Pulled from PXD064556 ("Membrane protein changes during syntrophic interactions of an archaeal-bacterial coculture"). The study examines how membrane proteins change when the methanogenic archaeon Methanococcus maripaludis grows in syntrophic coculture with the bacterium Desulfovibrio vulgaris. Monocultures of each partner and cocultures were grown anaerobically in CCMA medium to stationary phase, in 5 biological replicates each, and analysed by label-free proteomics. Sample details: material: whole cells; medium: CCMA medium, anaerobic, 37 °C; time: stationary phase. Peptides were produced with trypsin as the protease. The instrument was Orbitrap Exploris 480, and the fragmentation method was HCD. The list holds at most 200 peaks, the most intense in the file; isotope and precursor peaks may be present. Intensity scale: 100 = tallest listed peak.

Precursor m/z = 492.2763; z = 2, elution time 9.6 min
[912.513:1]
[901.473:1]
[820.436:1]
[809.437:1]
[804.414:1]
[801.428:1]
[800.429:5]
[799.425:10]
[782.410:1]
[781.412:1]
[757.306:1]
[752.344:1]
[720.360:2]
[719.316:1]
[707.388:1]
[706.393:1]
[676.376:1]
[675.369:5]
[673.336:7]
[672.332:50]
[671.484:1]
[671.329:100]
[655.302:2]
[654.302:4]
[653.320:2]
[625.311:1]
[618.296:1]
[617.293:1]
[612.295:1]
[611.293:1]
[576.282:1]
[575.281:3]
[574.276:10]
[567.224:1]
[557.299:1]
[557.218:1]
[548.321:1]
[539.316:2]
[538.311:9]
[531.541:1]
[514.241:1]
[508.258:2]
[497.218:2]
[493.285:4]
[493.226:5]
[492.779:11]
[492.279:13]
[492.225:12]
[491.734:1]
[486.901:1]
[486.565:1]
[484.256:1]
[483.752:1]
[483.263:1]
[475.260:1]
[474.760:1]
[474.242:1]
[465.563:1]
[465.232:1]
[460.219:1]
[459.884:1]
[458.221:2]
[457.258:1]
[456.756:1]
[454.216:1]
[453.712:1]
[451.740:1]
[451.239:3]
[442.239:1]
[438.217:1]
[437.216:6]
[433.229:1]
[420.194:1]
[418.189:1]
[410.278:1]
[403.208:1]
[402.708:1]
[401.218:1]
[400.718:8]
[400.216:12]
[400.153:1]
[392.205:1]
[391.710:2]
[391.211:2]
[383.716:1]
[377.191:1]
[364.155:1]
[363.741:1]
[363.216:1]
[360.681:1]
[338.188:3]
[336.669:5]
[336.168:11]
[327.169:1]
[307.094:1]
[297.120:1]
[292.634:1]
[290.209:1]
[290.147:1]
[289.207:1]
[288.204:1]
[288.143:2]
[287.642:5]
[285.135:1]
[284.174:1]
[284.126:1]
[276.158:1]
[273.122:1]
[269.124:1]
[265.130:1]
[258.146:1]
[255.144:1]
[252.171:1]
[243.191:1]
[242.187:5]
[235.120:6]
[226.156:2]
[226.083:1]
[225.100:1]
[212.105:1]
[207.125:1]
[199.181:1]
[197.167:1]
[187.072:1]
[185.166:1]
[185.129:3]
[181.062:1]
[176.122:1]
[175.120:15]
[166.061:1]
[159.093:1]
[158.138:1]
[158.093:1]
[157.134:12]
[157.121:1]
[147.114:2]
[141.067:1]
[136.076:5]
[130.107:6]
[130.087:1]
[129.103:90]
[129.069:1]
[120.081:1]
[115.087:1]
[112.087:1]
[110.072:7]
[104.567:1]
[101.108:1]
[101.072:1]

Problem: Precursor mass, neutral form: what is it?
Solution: It comes to 982.538 Da, via (m/z − 1.00728) × 2.

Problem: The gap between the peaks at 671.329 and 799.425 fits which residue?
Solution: They sit 128.096 apart, and that matches lysine (K) (residue mass 128.095).

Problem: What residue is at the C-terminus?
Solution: It is arginine (R).

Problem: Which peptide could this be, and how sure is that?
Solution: ALKPHFDR (prob. 99%)

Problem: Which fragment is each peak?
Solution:
671.329  y5
672.332  y5 iso1
175.120  y1
492.279  parent++
157.134  a2
400.216  y6++
492.779  parent++ iso1
336.168  y5++
574.276  y4
799.425  y6
400.718  y6++ iso1
110.072  Imm-H
673.336  y5 iso2
235.120  PH internal
437.216  y3
800.429  y6 iso1
336.669  y5++ iso1
287.642  y4++
242.187  LK internal
654.302  y5-NH3
493.285  parent++ iso2
185.129  b2
575.281  y4 iso1
226.156  KP internal
497.218  PHFD internal
655.302  y5-NH3 iso1
653.320  y5-H2O
288.143  y4++ iso1
391.211  y6-H2O++
456.756  y7++
290.147  y2
401.218  y6++ iso2
176.122  y1 iso1
457.258  y7++ iso1
158.138  a2 iso1
243.191  LK internal iso1
781.412  y6-H2O
158.093  y1-NH3
912.513  y7
273.122  y2-NH3
438.217  y3 iso1
809.437  b7
112.087  Imm-R-NH3
576.282  y4 iso2
420.194  y3-NH3
101.108  Imm-K
120.081  Imm-F
801.428  y6 iso2
410.278  b4
207.125  PH-CO internal
285.135  HF internal
363.216  KPH internal